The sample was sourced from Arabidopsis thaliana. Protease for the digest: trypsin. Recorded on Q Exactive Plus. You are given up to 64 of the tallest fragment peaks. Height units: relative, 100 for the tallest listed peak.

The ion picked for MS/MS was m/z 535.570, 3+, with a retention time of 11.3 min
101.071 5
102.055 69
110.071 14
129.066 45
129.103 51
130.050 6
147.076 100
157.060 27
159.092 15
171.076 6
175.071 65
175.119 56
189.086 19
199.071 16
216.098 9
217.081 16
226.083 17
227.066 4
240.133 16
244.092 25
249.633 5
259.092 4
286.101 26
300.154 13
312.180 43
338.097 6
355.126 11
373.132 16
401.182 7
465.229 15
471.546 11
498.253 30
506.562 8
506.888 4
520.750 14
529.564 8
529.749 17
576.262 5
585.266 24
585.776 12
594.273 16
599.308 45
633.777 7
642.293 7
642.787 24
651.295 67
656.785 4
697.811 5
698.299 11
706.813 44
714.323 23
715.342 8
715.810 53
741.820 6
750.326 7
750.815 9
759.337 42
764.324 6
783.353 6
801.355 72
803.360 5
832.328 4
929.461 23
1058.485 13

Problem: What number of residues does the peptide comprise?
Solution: Its length is 13 residues.

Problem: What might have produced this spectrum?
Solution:
#1 SSENEEKSDTWHR, probability 0.99

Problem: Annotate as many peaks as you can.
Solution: 175.119: y1, 312.180: y2, 498.253: y3, 249.633: y3++, 599.308: y4, 300.154: y4++, 714.323: y5, 801.355: y6, 401.182: y6++, 929.461: y7, 465.229: y7++, 1058.485: y8, 529.749: y8++, 594.273: y9++, 651.295: y10++, 715.810: y11++, 759.337: y12++, 175.071: b2, 783.353: y6-H2O, 520.750: y8-H2O++, 585.266: y9-H2O++, 642.293: y10-H2O++, 642.787: y10-NH3++, 706.813: y11-H2O++, 750.326: y12-H2O++, 750.815: y12-NH3++, 157.060: b2-H2O, 286.101: b3-H2O, 147.076: a2, 529.564: p-H2O+++, 189.086: SE-CO internal, 199.071: SE-H2O internal, 216.098: EN-CO internal, 217.081: SE internal, 226.083: EN-H2O internal, 244.092: EN internal, 259.092: EE internal, 355.126: ENE-H2O internal, 373.132: ENE internal, 102.055: Imm-E, 110.071: Imm-H, 159.092: Imm-W